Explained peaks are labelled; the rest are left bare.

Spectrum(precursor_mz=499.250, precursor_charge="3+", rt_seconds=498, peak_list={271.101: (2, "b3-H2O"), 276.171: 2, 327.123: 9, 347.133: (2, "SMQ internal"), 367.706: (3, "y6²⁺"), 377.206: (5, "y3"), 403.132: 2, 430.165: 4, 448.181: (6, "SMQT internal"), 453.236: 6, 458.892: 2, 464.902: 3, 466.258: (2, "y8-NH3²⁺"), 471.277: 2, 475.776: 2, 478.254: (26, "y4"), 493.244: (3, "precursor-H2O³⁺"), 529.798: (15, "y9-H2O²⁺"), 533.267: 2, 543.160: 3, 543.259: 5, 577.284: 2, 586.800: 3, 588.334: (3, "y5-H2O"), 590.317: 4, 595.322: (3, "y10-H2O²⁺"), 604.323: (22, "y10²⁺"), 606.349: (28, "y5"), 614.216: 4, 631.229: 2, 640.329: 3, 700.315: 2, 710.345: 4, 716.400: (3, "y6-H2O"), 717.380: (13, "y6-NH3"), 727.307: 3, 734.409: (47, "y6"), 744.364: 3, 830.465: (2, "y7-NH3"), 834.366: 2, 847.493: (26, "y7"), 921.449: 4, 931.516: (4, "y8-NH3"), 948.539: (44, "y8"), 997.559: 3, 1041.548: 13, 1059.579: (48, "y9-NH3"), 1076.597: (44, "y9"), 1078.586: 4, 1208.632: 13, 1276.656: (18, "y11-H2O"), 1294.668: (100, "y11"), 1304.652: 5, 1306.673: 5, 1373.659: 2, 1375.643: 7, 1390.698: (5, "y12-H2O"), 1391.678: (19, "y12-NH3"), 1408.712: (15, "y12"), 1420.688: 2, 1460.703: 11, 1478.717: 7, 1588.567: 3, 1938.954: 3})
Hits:
1) SNSMQTIQKTTTR [high]
Theoretical neutral mass: 1494.7460 Da | Backbone bonds with an ion: 10 of 12 | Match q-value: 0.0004 | Neutral mass: 1494.728 Da

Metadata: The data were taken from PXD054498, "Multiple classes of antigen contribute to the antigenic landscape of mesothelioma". The sample was sourced from Homo sapiens. Sample details: material: pleural effusion cells; clinical group: epithelioid malignant pleural mesothelioma; extract: HLA class I peptides (W6/32 immunoprecipitation). Enzyme: none (no digestion step). The mass spectrometer used for acquisition was Bruker Daltonics timsTOF series.